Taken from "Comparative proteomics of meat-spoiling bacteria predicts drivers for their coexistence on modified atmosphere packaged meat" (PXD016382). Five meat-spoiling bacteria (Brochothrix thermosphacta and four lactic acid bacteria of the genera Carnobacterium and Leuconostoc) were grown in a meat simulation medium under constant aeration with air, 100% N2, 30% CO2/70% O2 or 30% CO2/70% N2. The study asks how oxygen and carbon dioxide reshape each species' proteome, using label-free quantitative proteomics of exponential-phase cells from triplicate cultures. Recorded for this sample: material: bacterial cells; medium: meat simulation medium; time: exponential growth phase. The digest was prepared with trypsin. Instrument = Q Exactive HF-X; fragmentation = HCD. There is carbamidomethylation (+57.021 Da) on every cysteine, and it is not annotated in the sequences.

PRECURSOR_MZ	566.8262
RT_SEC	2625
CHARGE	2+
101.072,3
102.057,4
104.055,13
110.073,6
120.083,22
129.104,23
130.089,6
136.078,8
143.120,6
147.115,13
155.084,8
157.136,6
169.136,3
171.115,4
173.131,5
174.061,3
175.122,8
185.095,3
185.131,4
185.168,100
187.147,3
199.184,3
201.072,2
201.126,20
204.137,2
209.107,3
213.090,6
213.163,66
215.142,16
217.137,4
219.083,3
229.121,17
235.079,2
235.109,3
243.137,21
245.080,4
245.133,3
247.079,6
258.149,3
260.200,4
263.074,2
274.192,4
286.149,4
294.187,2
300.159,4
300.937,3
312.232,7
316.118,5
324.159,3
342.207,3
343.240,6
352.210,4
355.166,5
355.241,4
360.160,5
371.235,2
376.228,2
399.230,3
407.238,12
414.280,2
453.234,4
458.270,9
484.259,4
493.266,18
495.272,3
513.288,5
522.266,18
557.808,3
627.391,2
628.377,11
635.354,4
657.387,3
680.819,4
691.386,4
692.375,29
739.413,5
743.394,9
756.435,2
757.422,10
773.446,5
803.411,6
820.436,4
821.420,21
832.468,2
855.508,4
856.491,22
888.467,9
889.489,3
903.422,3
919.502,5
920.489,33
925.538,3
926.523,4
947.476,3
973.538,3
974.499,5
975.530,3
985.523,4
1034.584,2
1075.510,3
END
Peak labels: y1 +K at 147.115 | y2 +I at 260.200 | y3 +M[+15.9949] at 407.238 | y4 +N[+0.9840] at 522.266 | y5 +I at 635.354 | y6 +G at 692.375 | y7 +E at 821.420 | y8 +V at 920.489 | b2 +VI at 213.163 | b3 +V at 312.232 | y1-H2O at 129.104 | y1-NH3 at 130.089 | y3-CH4SO at 343.240 | y4-CH4SO at 458.270 | y6-CH4SO at 628.377 | y7-CH4SO at 757.422 | y7-H2O at 803.411 | y8-CH4SO at 856.491 | a2 at 185.168 | internal-GI-CO at 143.120 | internal-GI at 171.115 | internal-VE-CO at 201.126 | internal-VE at 229.121 | internal-N[+0.9840]M[+15.9949]-CO at 235.079 | internal-N[+0.9840]M[+15.9949] at 263.074 | internal-EGI at 300.159 | internal-IVE at 342.207 | internal-IVEG at 399.230 | Imm-E at 102.057 | Imm-M at 104.055
Peptide: VIVEGIN[+0.9840]M[+15.9949]IK [99%]
Modifications: deamidation on N7 and oxidation on M8
Elemental formula: C50H89N11O16S
Theoretical neutral mass: 1131.6209 Da
Precursor error: +14.9 ppm
Intensity explained: 59%
Cleavages seen: 8 of 9
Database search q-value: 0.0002
Organism: Brochothrix thermosphacta
Neutral mass: 1131.638 Da
Order not shown by the fragments: V1-I2